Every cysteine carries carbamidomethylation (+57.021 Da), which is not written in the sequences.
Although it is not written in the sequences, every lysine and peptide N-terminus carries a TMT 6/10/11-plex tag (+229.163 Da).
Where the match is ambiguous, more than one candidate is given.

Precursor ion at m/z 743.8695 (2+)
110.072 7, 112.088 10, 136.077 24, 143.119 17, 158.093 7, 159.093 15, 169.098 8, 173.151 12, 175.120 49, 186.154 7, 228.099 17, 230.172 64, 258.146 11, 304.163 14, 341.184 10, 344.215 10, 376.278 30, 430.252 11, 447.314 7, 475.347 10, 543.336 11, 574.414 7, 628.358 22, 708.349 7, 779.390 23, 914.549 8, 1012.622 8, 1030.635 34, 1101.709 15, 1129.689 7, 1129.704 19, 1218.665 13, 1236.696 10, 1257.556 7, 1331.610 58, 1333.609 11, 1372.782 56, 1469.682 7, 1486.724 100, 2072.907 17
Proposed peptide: NTYGNPSYWR
Chance of being right: 0.90
Other possibilities: none
Modifications: only the fixed ones
Theoretical neutral mass: 1485.7204 Da
Intensity explained: 39%
Cleavages seen: 3 of 9
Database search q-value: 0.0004
Species: Cupriavidus necator
Precursor neutral mass: 1485.724 Da
Order not fixed by the main ion series: T2-N5, P6-W9
Fragment matches: 112.09 Imm-R-NH3 | 136.08 Imm-Y | 158.09 y1-NH3+ | 159.09 Imm-W | 175.12 y1+ | 230.17 whole tag | 344.22 b1+ | 708.35 y5+ | 779.39 b5+ | 1486.72 precursor+

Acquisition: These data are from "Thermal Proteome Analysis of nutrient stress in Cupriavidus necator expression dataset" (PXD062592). Sample origin: Cupriavidus necator H16. Sample conditions: strain: H16; material: cells. The protein sample was treated with trypsin for digestion. Instrument of acquisition: Q Exactive. Fragments with a clear isotope pattern were recalculated as singly charged ions.